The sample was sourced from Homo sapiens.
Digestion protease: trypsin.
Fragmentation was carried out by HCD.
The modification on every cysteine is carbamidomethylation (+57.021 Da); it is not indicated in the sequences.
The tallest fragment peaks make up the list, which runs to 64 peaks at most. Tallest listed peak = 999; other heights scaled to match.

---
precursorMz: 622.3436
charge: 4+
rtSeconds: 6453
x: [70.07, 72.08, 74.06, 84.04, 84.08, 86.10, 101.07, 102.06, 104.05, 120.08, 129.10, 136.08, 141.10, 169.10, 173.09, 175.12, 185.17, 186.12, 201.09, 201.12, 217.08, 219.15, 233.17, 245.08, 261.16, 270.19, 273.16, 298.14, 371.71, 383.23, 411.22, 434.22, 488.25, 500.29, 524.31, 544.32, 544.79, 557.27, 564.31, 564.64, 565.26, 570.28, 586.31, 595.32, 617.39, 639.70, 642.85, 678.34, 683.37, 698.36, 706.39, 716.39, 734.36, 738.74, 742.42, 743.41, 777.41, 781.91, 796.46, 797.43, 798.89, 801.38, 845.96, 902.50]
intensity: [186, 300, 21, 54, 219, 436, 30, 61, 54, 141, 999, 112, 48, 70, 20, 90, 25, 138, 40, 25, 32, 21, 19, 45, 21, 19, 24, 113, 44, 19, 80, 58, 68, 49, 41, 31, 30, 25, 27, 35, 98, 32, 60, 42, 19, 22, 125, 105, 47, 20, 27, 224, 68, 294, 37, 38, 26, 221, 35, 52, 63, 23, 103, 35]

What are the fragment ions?
y1 175.12, y5 544.32, y9++ 500.29, y12++ 642.85, y13++ 716.39, y14++ 781.91, y15++ 845.96, y15+++ 564.31, y16++ 902.50, y17+++ 639.70, y19+++ 706.39, y20+++ 738.74, b3 273.16, b6 570.28, b7 683.37, b8 796.46, int(PA-CO) 141.10, int(PA) 169.10, int(AE-CO) 173.09, int(GK) 186.12, int(AE) 201.09, int(PAE) 298.14, int(PAEL) 411.22, int(PAELL) 524.31, P immonium 70.07, V immonium 72.08, E-H2O immonium 84.04, K-NH3 immonium 84.08, L/I immonium 86.10, Q immonium 101.07, E immonium 102.06, M immonium 104.05, F immonium 120.08, y15+++ 13C 564.64

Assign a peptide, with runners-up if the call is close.
SGKPAELLKMFGIDRDAIAQAVR, high

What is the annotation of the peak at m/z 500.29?
That's y9++ at m/z 500.29, in other words the last 9 residues (RDAIAQAVR), charge 2+.

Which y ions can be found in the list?
y1, y5, y9, y12, y13, y14, y15, y16, y17, y19 and y20.